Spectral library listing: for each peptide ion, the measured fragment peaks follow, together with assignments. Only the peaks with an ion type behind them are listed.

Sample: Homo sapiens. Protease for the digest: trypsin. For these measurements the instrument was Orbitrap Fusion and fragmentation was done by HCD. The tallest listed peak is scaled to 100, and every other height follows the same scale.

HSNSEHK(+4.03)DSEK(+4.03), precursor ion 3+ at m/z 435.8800
133.127 100 y1-H2O
134.111 60 y1-NH3
151.137 51 y1
225.098 53 b2
367.212 40 y3
376.212 30 y6++
408.166 19 b4-H2O
426.172 20 b4
430.212 19 p-NH3+++
482.245 50 y4
484.245 16 y8++
504.735 20 b9-H2O++
537.206 39 b5-H2O
555.222 66 b5
569.741 22 b10-NH3++
584.792 20 y10++
614.360 55 y5
692.271 20 b6
751.410 20 y6
Reliability: near certain

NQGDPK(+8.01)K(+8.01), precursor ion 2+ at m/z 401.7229
137.116 60 y1-H2O
155.127 23 y1
226.082 13 b2-NH3
243.109 15 b2
273.225 6 y2-H2O
283.103 8 b3-NH3
291.237 18 y2
370.280 13 y3-H2O
388.289 100 y3
560.340 29 y5
671.365 6 y6-NH3
Reliability: near certain

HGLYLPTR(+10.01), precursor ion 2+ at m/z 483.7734
136.076 19 immonium Y
167.093 6 a2
185.127 12 y1
195.088 32 b2
290.163 13 b3-H2O
308.171 9 b3
383.227 10 y3
443.238 4 a4
471.241 10 b4
474.767 6 p-H2O++
496.310 12 y4
566.300 4 b5-H2O
584.323 5 b5
659.377 36 y5
772.460 33 y6
829.481 100 y7
Reliability: near certain

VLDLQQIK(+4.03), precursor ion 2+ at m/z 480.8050
133.127 7 y1-H2O
151.137 10 y1
185.165 68 a2
201.123 15 internal LD-CO
213.159 12 b2
229.118 9 internal LD
257.124 13 internal QQ
264.222 8 y2
328.186 6 b3
357.176 15 internal DLQ
375.252 8 y3-NH3
392.275 9 y3
485.236 21 internal DLQQ
503.313 17 y4-NH3
520.340 13 y4
569.332 7 b5
633.417 26 y5
748.450 100 y6
861.534 33 y7
Reliability: near certain

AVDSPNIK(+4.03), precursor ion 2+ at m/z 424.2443
133.127 10 y1-H2O
134.110 6 y1-NH3
143.118 100 a2
151.138 8 y1
171.112 12 b2
264.222 9 y2
325.189 11 internal PNI
414.163 11 internal DSPN
475.320 41 y4
562.347 31 y5
659.360 12 y6-H2O
660.348 9 y6-NH3
677.378 56 y6
Reliability: near certain

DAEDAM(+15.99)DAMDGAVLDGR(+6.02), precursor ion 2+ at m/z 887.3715
159.077 32 a2
187.072 27 b2
238.160 77 y2
316.116 22 b3
334.108 19 internal DAM(+15.99)
353.189 36 y3
431.143 21 b4
466.275 55 y4
502.178 21 b5
565.342 39 y5
649.217 15 b6
693.397 83 y7
808.425 92 y8
835.276 13 b8
939.467 100 y9
1010.497 59 y10
1125.528 97 y11
1272.558 36 y12
Reliability: near certain